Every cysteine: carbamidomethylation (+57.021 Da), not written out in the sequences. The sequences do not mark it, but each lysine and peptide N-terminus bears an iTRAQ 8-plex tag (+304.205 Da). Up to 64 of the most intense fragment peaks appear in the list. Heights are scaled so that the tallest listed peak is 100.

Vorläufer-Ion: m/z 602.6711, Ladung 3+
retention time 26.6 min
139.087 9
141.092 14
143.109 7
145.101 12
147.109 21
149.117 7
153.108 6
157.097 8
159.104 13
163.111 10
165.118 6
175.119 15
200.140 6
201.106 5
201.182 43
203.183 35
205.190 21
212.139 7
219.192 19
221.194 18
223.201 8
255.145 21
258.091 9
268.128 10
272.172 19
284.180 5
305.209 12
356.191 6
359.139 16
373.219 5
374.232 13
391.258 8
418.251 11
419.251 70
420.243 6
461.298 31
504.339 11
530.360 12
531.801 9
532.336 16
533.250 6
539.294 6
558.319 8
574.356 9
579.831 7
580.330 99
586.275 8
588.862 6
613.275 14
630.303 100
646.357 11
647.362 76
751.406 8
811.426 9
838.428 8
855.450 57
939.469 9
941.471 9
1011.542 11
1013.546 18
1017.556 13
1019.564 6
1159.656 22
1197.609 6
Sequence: NIDPKPCTPR
How sure: 99%
Chemical formula: C64[13C]14H132N22[15N]2O22S; Monoisotopic mass: 1805.0079 Da; Mass error: -9.1 ppm; Cleavages seen: 9 of 9; Observed mass: 1804.991 Da; Order not shown by the fragments: none
What each peak is: 175.119 is y1, 255.145 is y2-NH3, 258.091 is internal PC, 272.172 is y2, 356.191 is y3-NH3, 359.139 is internal PCT, 373.219 is y3, 391.258 is a1, 419.251 is b1, 504.339 is a2, 530.360 is internal PK, 531.801 is y6^2, 532.336 is b2, 533.250 is y4, 580.330 is y7^2, 588.862 is b5^2, 613.275 is y5-NH3, 630.303 is y5, 647.362 is b3, 1159.656 is y7

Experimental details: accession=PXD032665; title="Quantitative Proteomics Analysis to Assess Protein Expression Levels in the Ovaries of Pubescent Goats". The biological material was derived from Capra hircus. The sample was digested using trypsin. Mass spectrometer: Q Exactive HF.